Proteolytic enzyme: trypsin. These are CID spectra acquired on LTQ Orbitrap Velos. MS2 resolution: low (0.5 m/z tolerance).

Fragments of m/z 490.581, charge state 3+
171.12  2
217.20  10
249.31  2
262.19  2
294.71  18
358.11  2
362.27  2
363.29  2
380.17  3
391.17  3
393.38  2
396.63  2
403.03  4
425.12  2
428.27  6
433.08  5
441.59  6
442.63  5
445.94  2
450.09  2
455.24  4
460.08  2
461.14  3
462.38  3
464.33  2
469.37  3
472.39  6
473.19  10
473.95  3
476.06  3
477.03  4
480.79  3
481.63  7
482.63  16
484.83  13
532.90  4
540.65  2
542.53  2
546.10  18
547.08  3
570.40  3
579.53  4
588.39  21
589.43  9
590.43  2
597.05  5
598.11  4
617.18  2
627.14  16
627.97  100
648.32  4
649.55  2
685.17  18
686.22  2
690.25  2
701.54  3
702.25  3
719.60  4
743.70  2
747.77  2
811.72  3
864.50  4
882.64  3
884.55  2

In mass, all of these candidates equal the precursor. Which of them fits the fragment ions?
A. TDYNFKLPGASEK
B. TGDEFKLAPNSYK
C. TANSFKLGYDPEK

A, sequence TDYNFKLPGASEK.

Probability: 99%
Interpreted peaks: y6+ at 588.39; y6++ at 294.71; y10++ at 546.10; y11++ at 627.14; y12++ at 685.17; b2+ at 217.20; b3+ at 380.17; b7+ at 882.64; y5-H2O+ at 473.19; parent-H2O+++ at 484.83; y6+ isotope at 589.43